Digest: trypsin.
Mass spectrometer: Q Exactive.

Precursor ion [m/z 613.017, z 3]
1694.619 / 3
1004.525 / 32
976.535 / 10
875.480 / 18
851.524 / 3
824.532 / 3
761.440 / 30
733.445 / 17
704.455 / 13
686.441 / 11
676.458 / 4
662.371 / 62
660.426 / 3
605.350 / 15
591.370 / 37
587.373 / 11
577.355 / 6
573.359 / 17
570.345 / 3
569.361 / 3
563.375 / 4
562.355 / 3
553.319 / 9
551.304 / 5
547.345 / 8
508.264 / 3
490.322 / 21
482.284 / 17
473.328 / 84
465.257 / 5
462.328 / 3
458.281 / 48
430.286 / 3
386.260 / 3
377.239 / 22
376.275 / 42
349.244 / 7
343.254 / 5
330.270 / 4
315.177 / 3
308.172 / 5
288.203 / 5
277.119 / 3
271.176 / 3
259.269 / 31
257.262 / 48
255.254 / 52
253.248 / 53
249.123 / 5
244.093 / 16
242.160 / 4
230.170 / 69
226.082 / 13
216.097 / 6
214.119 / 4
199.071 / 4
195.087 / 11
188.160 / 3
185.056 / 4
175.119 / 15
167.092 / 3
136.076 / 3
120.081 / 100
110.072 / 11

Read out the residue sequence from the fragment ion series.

The neutral mass of the precursor (m/z 613.017, 3+) is 1836.029 Da.

The y ladder begins at 19.018 (water plus a proton) and is read from the C-terminus:
y1 376.275: +357.257 = K(+229.16)
y2 473.328: +97.053 = P
y3 587.373: +114.045 = N
y4 686.441: +99.068 = V
Gap from the last y ion to MH+: 1150.60 = residues not identified by this step

The b series is read from the N-terminus and starts from a proton (1.007):
b? 458.281: +457.274 = tentatively D + L/I, or E + V, or M + P, after taking off the terminal +229.16, order unknown
b? 605.350: +147.069 = F
b? 662.371: +57.021 = G
b? 761.440: +99.069 = V
b? 875.480: +114.040 = N
b? 1004.525: +129.045 = E

The complement of y 686.441 lies 147.08 from b 1004.525: F

Sequence with mass gaps: <gap 457.274>FGVNEFVNPK(+229.16).

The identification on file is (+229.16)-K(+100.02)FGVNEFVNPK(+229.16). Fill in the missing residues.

The gap of 457.274 is (+229.16)-K(+100.02), calculated 457.274.
Whole peptide: calculated 1836.019 Da, measured 1836.029.

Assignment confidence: fairly high, 90%
Ion assignments: 120.081 Imm-F; 214.119 internal VN; 216.097 internal NE-CO; 226.082 internal NE-H2O; 230.170 whole tag; 244.093 internal NE; 249.123 internal EF-CO; 277.119 internal EF; 376.275 y1; 430.286 a1; 458.281 b1; 473.328 y2; 569.361 y3-H2O; 570.345 y3-NH3; 577.355 a2; 587.373 y3; 605.350 b2; 662.371 b3; 686.441 y4; 733.445 a4; 761.440 b4; 875.480 b5; 976.535 a6; 1004.525 b6